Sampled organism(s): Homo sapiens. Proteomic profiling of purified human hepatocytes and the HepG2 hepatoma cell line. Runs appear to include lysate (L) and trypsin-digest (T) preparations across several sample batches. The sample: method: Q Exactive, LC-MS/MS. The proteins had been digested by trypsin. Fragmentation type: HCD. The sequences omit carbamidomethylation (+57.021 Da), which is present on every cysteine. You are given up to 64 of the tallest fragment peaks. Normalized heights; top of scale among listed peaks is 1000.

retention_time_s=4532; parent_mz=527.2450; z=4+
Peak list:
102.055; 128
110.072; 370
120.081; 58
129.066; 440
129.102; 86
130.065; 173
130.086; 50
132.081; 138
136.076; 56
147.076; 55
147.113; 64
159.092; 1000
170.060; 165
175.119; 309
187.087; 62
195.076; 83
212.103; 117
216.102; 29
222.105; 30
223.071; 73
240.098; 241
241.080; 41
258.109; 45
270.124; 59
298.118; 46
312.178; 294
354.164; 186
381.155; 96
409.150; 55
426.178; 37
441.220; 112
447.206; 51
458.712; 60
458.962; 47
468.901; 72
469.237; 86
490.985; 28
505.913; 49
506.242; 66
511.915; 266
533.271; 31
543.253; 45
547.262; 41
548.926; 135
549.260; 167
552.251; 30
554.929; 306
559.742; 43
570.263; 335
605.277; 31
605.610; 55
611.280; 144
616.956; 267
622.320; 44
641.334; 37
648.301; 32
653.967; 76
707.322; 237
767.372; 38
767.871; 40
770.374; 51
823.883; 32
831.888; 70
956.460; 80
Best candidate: EQWEERIQNWHEEHR (high, 99%)
Precursor mass error: +2.2 ppm; Matched intensity: 59%; Protein: Radixin (RDX, P35241); Location: 166-180; Organism: Homo sapiens; Order not fixed by the main ion series: E1-Q2, R6-N9
Fragment assignments: 102.055 [a1] | 110.072 [immonium H] | 159.092 [immonium W] | 175.119 [y1] | 240.098 [b2-H2O] | 241.080 [b2-NH3] | 258.109 [b2] | 312.178 [y2] | 354.164 [y5(2+)] | 426.178 [b3-H2O] | 441.220 [y3] | 447.206 [y6(2+)] | 468.901 [y10(3+)] | 469.237 [y10(3+) isotope] | 511.915 [y11(3+)] | 552.251 [y4-H2O] | 554.929 [y12(3+)] | 559.742 [y8-NH3(2+)] | 570.263 [y4] | 616.956 [y13(3+)] | 707.322 [y5] | 767.372 [y11(2+)] | 767.871 [y11(2+) isotope] | 831.888 [y12(2+)]